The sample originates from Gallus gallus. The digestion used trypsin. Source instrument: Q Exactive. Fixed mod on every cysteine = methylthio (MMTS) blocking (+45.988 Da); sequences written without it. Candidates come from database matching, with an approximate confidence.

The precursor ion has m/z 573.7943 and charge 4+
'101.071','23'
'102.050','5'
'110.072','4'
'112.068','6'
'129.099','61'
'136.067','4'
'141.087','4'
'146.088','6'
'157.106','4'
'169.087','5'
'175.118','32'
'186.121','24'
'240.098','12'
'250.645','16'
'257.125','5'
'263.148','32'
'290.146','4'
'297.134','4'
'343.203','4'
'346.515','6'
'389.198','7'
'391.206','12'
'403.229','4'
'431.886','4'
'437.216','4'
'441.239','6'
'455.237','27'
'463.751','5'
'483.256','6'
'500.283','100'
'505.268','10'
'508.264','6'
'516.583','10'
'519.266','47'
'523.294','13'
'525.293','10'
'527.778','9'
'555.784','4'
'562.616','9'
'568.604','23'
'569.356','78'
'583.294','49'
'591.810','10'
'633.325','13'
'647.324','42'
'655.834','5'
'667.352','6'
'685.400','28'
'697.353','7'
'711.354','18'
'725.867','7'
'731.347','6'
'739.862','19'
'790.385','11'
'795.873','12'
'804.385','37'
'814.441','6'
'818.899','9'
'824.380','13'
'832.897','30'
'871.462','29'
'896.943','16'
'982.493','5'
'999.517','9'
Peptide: RRPDQQQQQQQGEGKPIDR
Estimated confidence: 0.99
Competing matches: n/a
Modified residues: none
Monoisotopic mass: 2291.1479 Da
Share of listed intensity explained: 65%
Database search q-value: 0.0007
Measured neutral mass: 2291.148 Da
Specificity: one end was not made by the enzyme
Matched peaks: 500.283 is y4; 583.294 is b9++; 519.266 is b8++; 647.324 is b10++; 804.385 is b13++; 263.148 is b4++; 175.118 is y1; 832.897 is b14++; 871.462 is y8; 685.400 is y6; 455.237 is b7++; 101.071 is imm Q; 739.862 is b12++; 711.354 is b11++; 896.943 is b15++; 250.645 is y4++; 824.380 is b14-NH3++; 391.206 is b6++; 795.873 is b13-NH3++; 525.293 is b4; 999.517 is y9; 389.198 is b9+++; 731.347 is b12-NH3++; 814.441 is y7; 346.515 is b8+++; 483.256 is y4-NH3; 508.264 is b4-NH3; 982.493 is y9-NH3; 257.125 is internal QQ; 431.886 is b10+++; 343.203 is y6++; 403.229 is y3; 290.146 is y2; 157.106 is b2++; 555.784 is y10-NH3++